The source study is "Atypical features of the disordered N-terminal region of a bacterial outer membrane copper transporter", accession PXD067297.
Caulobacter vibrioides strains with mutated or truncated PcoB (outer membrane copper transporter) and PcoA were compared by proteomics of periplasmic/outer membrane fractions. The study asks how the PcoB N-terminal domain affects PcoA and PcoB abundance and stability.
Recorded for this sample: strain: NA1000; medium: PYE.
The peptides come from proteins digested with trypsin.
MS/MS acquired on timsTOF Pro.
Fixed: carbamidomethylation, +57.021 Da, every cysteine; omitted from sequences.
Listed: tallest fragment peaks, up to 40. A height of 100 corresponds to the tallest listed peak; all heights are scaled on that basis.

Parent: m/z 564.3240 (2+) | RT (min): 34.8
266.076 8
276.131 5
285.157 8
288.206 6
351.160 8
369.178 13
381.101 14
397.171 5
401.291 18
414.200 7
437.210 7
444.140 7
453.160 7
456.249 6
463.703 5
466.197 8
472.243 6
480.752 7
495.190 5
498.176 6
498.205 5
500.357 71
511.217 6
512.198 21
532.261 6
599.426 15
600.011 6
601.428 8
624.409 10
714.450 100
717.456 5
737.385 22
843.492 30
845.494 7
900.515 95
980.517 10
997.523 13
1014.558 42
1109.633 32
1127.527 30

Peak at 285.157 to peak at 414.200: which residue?
The residue mass of glutamate (E) is 129.043, which matches the gap of 129.043.

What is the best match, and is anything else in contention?
1) LNGEDVVILR | 99%

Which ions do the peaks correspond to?
y2 +LR (288.206); y3 +I (401.291); y4 +V (500.357); y5 +V (599.426); y6 +D (714.450); y7 +E (843.492); y8 +G (900.515); y9 +N (1014.558); b3 +LNG (285.157); b4 +E (414.200); y9-NH3 (997.523); b4-NH3 (397.171); b5-H2O (511.217); b5-NH3 (512.198)

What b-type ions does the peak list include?
b3 and b4.